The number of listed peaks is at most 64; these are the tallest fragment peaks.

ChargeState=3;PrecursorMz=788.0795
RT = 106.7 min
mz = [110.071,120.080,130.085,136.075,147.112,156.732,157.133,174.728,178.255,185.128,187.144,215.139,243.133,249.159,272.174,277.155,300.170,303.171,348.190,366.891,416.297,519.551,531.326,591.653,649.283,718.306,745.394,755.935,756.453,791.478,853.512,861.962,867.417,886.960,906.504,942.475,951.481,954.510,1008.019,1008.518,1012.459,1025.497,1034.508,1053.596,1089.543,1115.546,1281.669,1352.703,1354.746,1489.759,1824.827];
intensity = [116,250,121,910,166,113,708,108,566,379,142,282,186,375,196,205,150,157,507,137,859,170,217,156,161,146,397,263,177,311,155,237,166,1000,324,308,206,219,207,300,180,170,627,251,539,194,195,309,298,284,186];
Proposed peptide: ALYLEPWHADIFDFIDIRK (0.99)
Modified residues: none
Formula: C114H164N26O29
Error: +0.4 ppm
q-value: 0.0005
Peptide ends: one end was not made by the enzyme
Fragment matches: y_1 147.112, y_3 416.297, y_4 531.326, y_6 791.478, y_7 906.504, y_10 1281.669, y_11 1352.703, y_12 1489.759, y_12²⁺ 745.394, y_14²⁺ 886.960, y_15²⁺ 951.481, y_16²⁺ 1008.019, y_17²⁺ 1089.543, b_2 185.128, b_3 348.190, y_1-NH3 130.085, y_15-H2O²⁺ 942.475, a_2 157.133, internal LE-CO 215.139, internal LE 243.133, internal LY-CO 249.159, internal LY 277.155, H immonium 110.071, F immonium 120.080, Y immonium 136.075, y_16²⁺ M+1 1008.518

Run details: Recorded for this sample: organism: Saccharomyces cerevisiae. The proteins had been digested by trypsin. The experiment used HCD for fragmentation.